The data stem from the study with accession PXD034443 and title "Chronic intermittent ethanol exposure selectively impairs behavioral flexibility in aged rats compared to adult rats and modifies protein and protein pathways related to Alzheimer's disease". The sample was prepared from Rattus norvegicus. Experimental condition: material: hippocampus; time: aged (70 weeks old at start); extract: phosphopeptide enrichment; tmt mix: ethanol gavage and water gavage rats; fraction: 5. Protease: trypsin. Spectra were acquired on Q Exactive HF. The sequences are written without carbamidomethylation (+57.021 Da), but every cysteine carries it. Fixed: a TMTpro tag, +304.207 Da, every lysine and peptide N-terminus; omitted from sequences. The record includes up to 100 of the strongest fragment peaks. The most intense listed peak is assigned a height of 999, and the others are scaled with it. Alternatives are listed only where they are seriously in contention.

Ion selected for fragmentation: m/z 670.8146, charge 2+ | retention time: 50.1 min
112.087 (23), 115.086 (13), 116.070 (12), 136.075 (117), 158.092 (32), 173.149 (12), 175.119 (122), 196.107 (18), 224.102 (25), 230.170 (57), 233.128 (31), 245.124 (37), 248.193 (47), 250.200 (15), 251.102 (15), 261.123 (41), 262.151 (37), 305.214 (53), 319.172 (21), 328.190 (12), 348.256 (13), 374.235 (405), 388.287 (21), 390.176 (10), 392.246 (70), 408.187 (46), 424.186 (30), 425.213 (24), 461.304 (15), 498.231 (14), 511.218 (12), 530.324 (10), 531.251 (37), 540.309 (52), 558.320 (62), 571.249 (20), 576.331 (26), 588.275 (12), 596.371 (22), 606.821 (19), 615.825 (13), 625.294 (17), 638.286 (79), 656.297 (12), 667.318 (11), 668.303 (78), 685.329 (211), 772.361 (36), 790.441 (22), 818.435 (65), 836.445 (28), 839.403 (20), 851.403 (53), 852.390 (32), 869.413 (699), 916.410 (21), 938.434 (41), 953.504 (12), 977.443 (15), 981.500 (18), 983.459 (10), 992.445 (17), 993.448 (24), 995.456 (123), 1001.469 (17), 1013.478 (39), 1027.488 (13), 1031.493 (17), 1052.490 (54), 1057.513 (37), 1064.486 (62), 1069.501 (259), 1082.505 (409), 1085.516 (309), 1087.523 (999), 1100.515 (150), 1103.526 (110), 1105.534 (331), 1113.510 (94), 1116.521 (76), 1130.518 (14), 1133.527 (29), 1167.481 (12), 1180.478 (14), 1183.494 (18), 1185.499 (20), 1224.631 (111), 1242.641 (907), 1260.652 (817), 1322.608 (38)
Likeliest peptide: S[Phospho]PSPYYSR - 99%
Chemical formula: C51[13C]7H87N12[15N]2O20P; Theoretical neutral mass: 1339.6134 Da; Backbone bonds with an ion: 7 of 7; Precursor neutral mass: 1339.615 Da
Peak annotations: 175.119 is y1, 262.151 is y2, 425.213 is y3, 588.275 is y4, 685.329 is y5, 772.361 is y6, 869.413 is y7, 656.297 is b3, 916.410 is b5, 158.092 is y1-NH3, 245.124 is y2-NH3, 408.187 is y3-NH3, 571.249 is y4-NH3, 667.318 is y5-H2O, 668.303 is y5-NH3, 851.403 is y7-H2O, 852.390 is y7-NH3, 558.320 is b3-H3PO4, 638.286 is b3-H2O, 818.435 is b5-H3PO4, 981.500 is b6-H3PO4, 424.186 is int. PYY, 511.218 is int. SPYY, 112.087 is Imm-R-NH3, 136.075 is Imm-Y, 305.214 is whole tag